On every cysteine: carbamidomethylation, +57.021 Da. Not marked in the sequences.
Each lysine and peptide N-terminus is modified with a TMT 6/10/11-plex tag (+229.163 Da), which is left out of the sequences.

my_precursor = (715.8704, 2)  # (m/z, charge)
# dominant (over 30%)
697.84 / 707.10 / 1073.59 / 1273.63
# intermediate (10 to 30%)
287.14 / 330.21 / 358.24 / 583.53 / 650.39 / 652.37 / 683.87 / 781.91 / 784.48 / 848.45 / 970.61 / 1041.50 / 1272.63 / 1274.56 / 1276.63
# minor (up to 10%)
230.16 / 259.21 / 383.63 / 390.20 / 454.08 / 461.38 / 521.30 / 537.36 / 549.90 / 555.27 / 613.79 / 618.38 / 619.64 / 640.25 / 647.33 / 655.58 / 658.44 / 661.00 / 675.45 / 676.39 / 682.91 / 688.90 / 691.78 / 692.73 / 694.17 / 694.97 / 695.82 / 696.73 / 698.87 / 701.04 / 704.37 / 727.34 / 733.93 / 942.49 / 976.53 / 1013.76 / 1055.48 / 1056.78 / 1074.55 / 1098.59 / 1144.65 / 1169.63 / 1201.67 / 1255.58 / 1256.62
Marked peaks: 390.20 [y4]; 461.38 [y5]; 647.33 [y6]; 704.37 [y7]; 848.45 [y9]; 976.53 [y10]; 1073.59 [y11]; 537.36 [y11++]; 1144.65 [y12]; 287.14 [b1]; 358.24 [b2]; 583.53 [b4]; 640.25 [b5]; 727.34 [b6]; 784.48 [b7]; 970.61 [b8]; 1041.50 [b9]; 1098.59 [b10]; 1169.63 [b11]; 1256.62 [b12]; 1055.48 [y11-H2O]; 259.21 [a1]; 330.21 [a2]; 555.27 [a4]; 707.10 [precursor-H2O++]; 1074.55 [y11 iso1]
ID: GAPQGSGWAGASR 0.99
Calculated monoisotopic mass: 1429.7265 Da
Share of listed intensity explained: 52%
Backbone bonds with an ion: 12 of 12
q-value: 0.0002
From protein: Calpain-15 (CAPN15, O75808)
Order taken from the database: none

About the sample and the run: The sample under study is from Homo sapiens. Recorded for this sample: fraction: 17. The proteins were cleaved with trypsin. Which instrument and fragmentation? Orbitrap Fusion Lumos and CID. Fragments were measured at unit resolution, so match them within 0.5 m/z.